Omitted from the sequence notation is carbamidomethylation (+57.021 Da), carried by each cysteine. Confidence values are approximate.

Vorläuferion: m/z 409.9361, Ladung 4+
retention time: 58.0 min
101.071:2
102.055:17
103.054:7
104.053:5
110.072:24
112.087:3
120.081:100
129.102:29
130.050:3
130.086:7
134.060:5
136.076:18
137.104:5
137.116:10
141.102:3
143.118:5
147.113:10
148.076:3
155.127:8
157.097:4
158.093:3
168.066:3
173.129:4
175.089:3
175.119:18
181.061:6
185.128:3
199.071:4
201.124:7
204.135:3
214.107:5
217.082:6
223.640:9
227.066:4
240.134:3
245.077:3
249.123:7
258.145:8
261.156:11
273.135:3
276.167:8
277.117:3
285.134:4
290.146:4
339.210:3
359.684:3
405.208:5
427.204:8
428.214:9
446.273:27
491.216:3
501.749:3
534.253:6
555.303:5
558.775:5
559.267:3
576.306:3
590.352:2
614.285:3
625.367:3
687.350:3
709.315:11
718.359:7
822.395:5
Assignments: y1 +R = 175.119 | y2 +D = 290.146 | y3 +H = 427.204 | y3^2 = 214.107 | y4 +K = 555.303 | y5 +Y = 718.359 | y5^2 = 359.684 | y6^2 +H = 428.214 | y7^2 +F = 501.749 | y8^2 +N = 558.775 | b2 +FE = 277.117 | y1-17 = 158.093 | y9-18^2 = 614.285 | a2 = 249.123 | int. ED-28 = 217.082 | int. ED-18 = 227.066 | int. ED = 245.077 | int. FH = 285.134 | immonium E = 102.055 | immonium H = 110.072 | immonium R-17 = 112.087 | immonium F = 120.081 | immonium Y = 136.076
Match: FEDENFHYKHDR (0.99)
Elemental formula: C73H97N21O23 | Theoretical neutral mass: 1635.7066 Da | Intensity explained: 51% | Protein: Peptidyl-prolyl cis-trans isomerase D (PPID, Q08752) | Residues: 103-114 | Protein's organism: Homo sapiens | Measured neutral mass: 1635.715 Da | Residues whose order the peaks leave open: F1-E2, D3-E4

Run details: This sample is of Homo sapiens origin. enzyme=trypsin. Peptide fragmentation: HCD.